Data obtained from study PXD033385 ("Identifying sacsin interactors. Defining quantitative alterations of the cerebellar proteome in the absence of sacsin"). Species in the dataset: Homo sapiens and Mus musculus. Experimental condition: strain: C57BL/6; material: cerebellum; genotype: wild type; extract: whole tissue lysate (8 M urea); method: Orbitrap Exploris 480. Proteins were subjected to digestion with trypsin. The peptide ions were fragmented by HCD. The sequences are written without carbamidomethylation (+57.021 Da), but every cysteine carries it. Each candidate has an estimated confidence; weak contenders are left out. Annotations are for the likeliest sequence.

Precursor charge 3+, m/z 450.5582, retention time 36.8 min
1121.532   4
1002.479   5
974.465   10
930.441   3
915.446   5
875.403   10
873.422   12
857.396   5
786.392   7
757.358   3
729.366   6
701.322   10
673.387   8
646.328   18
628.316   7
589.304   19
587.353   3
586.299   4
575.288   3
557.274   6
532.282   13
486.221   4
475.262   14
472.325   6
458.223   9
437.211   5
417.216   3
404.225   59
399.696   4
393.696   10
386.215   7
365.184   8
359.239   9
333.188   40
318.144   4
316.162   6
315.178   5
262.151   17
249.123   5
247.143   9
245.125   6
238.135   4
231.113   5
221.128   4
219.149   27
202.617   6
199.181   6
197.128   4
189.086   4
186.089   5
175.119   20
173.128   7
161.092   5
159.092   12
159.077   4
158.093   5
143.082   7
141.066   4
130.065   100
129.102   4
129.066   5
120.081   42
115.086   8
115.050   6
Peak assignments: 175.119 y1 +R, 262.151 y2 +S, 333.188 y3 +A, 404.225 y4 +A, 202.617 y4²⁺, 475.262 y5 +A, 238.135 y5²⁺, 532.282 y6 +G, 589.304 y7 +G, 646.328 y8 +G, 729.366 y9 +T[-18.0106], 365.184 y9²⁺, 915.446 y10 +W, 458.223 y10²⁺, 1002.479 y11 +S, 247.143 b2 +VF, 875.403 b9, 158.093 y1-NH3, 245.125 y2-NH3, 315.178 y3-H2O, 316.162 y3-NH3, 386.215 y4-H2O, 628.316 y8-H2O, 417.216 b4-H2O, 857.396 b9-H2O, 219.149 a2, 115.050 internal GG, 115.086 internal AA-CO, 129.066 internal GA, 141.066 internal T[-18.0106]G, 143.082 internal AA, 159.077 internal AS, 161.092 internal TS-CO, 186.089 internal GGA, 189.086 internal TS, 221.128 internal FT-CO, 231.113 internal FT-H2O, 249.123 internal FT, 120.081 immonium F, 159.092 immonium W
Assignment: VFTSWT[-18.0106]GGGAAASR
Confidence: 0.90
Alternatives: none in contention
Mods: dehydration on T6
Molecular formula: C60H88N18O18
Calculated mass: 1348.6524 Da
Bonds covered: 12 of 13
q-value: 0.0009
Protein match: Protease 1 (P15636)
Location: 435-448
Organism: Achromobacter lyticus